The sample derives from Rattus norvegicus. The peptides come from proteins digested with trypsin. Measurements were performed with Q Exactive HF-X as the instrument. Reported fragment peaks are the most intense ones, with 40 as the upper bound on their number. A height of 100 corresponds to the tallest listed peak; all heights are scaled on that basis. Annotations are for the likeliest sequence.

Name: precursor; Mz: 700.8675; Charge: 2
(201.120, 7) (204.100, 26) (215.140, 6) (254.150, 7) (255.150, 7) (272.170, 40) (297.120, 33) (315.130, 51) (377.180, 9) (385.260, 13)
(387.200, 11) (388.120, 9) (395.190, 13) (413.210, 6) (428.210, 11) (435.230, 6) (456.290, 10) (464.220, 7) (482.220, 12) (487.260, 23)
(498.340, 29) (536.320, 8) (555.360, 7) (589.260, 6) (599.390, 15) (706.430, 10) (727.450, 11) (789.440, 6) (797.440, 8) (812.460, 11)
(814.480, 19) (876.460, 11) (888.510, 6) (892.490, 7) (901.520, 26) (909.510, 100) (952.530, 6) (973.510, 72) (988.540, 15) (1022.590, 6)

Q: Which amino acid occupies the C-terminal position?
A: Arginine (R).

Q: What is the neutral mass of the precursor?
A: M = (m/z − 1.00728) × 2 = 1399.720 Da.

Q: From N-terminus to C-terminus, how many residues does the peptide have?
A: Residues: 13.

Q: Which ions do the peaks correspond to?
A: 909.510 = y9-CH4SO | 973.510 = y9 | 315.130 = b3 | 272.170 = y2 | 297.120 = b3-H2O | 487.260 = y9^2 | 385.260 = y3 | 428.210 = b4 | 876.460 = y8 | 812.460 = y8-CH4SO | 456.290 = y4 | 555.360 = y5 | 255.150 = y2-NH3 | 789.440 = y7 | 589.260 = int(PSSM[Oxidation]VA)

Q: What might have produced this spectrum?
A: [Acetyl]-SGQLPSSM[Oxidation]VALPR - 0.99

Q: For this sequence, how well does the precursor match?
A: The mass error is +5.3 ppm, as the calculated m/z is 700.8638.

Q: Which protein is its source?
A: Solute carrier family 22 member 18 (Slc67a1, Q6AY78), residues 2 to 14 (shared; other genes: 1).